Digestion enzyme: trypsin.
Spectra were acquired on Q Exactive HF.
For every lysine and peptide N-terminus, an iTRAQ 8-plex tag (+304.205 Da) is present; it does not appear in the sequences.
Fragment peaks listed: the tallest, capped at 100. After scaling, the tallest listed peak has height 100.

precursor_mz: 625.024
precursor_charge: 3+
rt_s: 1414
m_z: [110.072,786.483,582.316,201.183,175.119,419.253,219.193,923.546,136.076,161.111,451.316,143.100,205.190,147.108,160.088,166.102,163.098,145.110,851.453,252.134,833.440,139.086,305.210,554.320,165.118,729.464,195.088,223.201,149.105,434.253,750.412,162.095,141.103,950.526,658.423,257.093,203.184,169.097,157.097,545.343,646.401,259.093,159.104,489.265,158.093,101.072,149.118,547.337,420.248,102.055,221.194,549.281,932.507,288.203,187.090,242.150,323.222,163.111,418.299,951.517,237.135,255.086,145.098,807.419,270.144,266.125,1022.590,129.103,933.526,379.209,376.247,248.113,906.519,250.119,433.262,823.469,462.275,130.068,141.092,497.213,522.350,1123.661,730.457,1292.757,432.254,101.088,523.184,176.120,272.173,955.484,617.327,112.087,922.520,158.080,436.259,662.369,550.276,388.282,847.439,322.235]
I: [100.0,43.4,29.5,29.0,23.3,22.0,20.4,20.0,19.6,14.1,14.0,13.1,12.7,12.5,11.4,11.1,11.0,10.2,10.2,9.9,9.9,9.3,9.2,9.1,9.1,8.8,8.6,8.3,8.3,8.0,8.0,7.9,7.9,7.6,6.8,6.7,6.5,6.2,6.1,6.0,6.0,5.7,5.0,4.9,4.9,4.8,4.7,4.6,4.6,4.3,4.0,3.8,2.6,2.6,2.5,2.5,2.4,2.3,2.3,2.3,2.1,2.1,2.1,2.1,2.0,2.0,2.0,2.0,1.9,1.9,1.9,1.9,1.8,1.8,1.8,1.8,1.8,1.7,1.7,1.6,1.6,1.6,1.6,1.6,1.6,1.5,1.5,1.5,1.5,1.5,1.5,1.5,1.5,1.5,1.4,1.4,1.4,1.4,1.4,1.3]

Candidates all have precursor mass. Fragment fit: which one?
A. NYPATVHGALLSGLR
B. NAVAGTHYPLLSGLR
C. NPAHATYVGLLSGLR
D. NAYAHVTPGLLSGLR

A fits best. b and y ions with a match: 15 for A, 6 for B, 6 for C and 6 for D.

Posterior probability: 99%
Labelled peaks:
- 110.07: imm. H
- 112.09: imm. R-NH3
- 136.08: imm. Y
- 141.10: int. PA-CO
- 158.09: y1-NH3+
- 169.10: int. PA
- 175.12: y1+
- 176.12: y1+ 13C
- 195.09: int. HG
- 237.14: int. VH
- 242.15: int. GAL
- 252.13: int. PAT-H2O
- 266.13: int. HGA
- 270.14: int. PAT
- 288.20: y2+
- 379.21: int. HGAL
- 419.25: b1+
- 432.25: y4+
- 462.28: y9++
- 545.34: y5+
- 554.32: a2+
- 582.32: b2+
- 658.42: y6+
- 729.46: y7+
- 750.41: b4+
- 786.48: y8+
- 833.44: b5-H2O+
- 851.45: b5+
- 906.52: y9-NH3+
- 923.55: y9+
- 932.51: b6-H2O+
- 950.53: b6+
- 1123.66: y11+